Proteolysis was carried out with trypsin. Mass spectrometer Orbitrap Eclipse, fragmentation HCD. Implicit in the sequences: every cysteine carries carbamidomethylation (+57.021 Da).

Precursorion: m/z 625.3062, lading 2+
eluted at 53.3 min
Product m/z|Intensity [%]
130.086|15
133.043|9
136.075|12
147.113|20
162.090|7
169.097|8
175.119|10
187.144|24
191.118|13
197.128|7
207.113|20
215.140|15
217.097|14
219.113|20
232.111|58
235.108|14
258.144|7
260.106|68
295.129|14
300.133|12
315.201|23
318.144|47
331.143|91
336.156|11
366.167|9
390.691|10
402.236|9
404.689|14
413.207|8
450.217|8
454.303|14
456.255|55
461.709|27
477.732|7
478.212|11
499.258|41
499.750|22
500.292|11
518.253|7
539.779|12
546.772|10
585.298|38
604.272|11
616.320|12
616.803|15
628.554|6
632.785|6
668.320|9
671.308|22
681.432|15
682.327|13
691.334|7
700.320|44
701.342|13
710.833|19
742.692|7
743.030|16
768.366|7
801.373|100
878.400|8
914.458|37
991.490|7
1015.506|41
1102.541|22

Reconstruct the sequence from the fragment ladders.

A precursor at m/z 625.3062 with charge 2+ means a neutral mass of 1248.598 Da.

Here is the y series, read from the C-terminus and starting from water plus a proton (19.018):
y1 175.119: +156.101 = R
y? 456.255: +281.136 = unidentified residues
y? 585.298: +129.043 = E
y? 700.320: +115.022 = D
y? 801.373: +101.053 = T
y? 914.458: +113.085 = L/I
y? 1015.506: +101.048 = T
y? 1102.541: +87.035 = S
Last y ion to MH+: 147.06 = F

b-ion ladder, read starting at the N-terminus, from a single proton (1.007):
b2 235.108: +234.101 = perhaps A + Y, or F + S, or H + P (order unknown)
b3 336.156: +101.048 = T

So far the sequence reads FSTLTDE(281.136 Da)R, with masses in place of the unread parts. Any L could be I.

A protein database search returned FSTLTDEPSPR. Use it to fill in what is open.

The gap of 281.136 is PSP, calculated 281.138.
Peptide mass: 1248.599 Da (calculated).

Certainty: 99%
Peak labels:
y1: 175.119
int TL-CO: 187.144
int TL-H2O: 197.128
a2: 207.113
int TL: 215.140
b2-H2O: 217.097
b2: 235.108
b3-H2O: 318.144
b3: 336.156
y4: 456.255
y5: 585.298
y6: 700.320
y7: 801.373
y8: 914.458
y9: 1015.506
y10: 1102.541